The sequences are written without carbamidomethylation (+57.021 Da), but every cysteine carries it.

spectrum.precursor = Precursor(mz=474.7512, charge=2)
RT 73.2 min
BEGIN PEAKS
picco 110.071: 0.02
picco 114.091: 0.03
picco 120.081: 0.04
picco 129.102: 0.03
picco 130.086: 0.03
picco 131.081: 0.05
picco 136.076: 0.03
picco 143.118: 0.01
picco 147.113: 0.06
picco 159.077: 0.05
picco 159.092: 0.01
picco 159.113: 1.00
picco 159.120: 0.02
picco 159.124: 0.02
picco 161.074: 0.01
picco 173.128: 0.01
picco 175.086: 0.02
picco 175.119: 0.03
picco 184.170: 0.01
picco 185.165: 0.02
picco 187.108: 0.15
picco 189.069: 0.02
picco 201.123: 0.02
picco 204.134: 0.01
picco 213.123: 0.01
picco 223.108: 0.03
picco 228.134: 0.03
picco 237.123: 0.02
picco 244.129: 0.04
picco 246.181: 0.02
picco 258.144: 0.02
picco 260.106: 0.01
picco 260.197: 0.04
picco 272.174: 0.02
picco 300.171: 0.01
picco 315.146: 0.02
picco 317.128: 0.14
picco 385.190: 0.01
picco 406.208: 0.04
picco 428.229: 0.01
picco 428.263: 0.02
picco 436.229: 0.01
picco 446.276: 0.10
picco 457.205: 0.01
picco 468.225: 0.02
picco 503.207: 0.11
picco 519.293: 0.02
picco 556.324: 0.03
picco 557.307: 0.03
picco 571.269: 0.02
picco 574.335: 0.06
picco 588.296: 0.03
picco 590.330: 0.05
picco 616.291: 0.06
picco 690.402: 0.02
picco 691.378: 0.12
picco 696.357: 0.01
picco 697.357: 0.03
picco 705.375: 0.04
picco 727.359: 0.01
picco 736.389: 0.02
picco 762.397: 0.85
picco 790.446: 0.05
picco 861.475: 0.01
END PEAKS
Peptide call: SVGMQWLK
How sure: firm, 99%
Could also be: nothing close
Modifications: none; Chemical formula: C43H69N11O11S; Calculated mass: 947.4899 Da; Mass error: -2.1 ppm; Bonds covered: 6 of 7; Organism: Homo sapiens; Precursor neutral mass: 947.488 Da; Specificity: one end was not made by the enzyme
Assigned peaks:
BEGIN PEAKS
picco 110.071: 0.02 [unknown]
picco 114.091: 0.03 [unknown]
picco 120.081: 0.04 [unknown]
picco 129.102: 0.03 [y1-H2O]
picco 130.086: 0.03 [y1-NH3]
picco 131.081: 0.05 [unknown]
picco 136.076: 0.03 [unknown]
picco 143.118: 0.01 [unknown]
picco 147.113: 0.06 [y1]
picco 159.077: 0.05 [unknown]
picco 159.092: 0.01 [W immonium]
picco 159.113: 1.00 [a2]
picco 159.120: 0.02 [unknown]
picco 159.124: 0.02 [unknown]
picco 161.074: 0.01 [GM-CO internal]
picco 173.128: 0.01 [unknown]
picco 175.086: 0.02 [unknown]
picco 175.119: 0.03 [unknown]
picco 184.170: 0.01 [unknown]
picco 185.165: 0.02 [unknown]
picco 187.108: 0.15 [b2]
picco 189.069: 0.02 [GM internal]
picco 201.123: 0.02 [unknown]
picco 204.134: 0.01 [unknown]
picco 213.123: 0.01 [unknown]
picco 223.108: 0.03 [unknown]
picco 228.134: 0.03 [unknown]
picco 237.123: 0.02 [unknown]
picco 244.129: 0.04 [b3]
picco 246.181: 0.02 [unknown]
picco 258.144: 0.02 [unknown]
picco 260.106: 0.01 [MQ internal]
picco 260.197: 0.04 [y2]
picco 272.174: 0.02 [WL-CO internal]
picco 300.171: 0.01 [WL internal]
picco 315.146: 0.02 [QW internal]
picco 317.128: 0.14 [GMQ internal]
picco 385.190: 0.01 [unknown]
picco 406.208: 0.04 [unknown]
picco 428.229: 0.01 [QWL internal]
picco 428.263: 0.02 [y3-H2O]
picco 436.229: 0.01 [unknown]
picco 446.276: 0.10 [y3]
picco 457.205: 0.01 [unknown]
picco 468.225: 0.02 [unknown]
picco 503.207: 0.11 [GMQW internal]
picco 519.293: 0.02 [unknown]
picco 556.324: 0.03 [y4-H2O]
picco 557.307: 0.03 [y4-NH3]
picco 571.269: 0.02 [unknown]
picco 574.335: 0.06 [y4]
picco 588.296: 0.03 [unknown]
picco 590.330: 0.05 [unknown]
picco 616.291: 0.06 [unknown]
picco 690.402: 0.02 [unknown]
picco 691.378: 0.12 [unknown]
picco 696.357: 0.01 [unknown]
picco 697.357: 0.03 [unknown]
picco 705.375: 0.04 [y5]
picco 727.359: 0.01 [unknown]
picco 736.389: 0.02 [unknown]
picco 762.397: 0.85 [y6]
picco 790.446: 0.05 [unknown]
picco 861.475: 0.01 [unknown]
END PEAKS

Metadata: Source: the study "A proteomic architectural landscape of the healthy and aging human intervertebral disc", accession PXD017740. The sample analysed here came from Homo sapiens. Spatial proteomics of human lumbar intervertebral discs from a young and an aged cadaver, sampling 11 locations (outer and inner annulus fibrosus, nucleus pulposus and transition zone) across three disc levels to build a reference proteome and describe age-related changes. Sample conditions: material: intervertebral disc; extract: 4M guanidine hydrochloride extract, tryptic peptides; fraction: high pH reversed-phase fraction 2. Digestion was done with trypsin. Acquired on Orbitrap Fusion Lumos with HCD.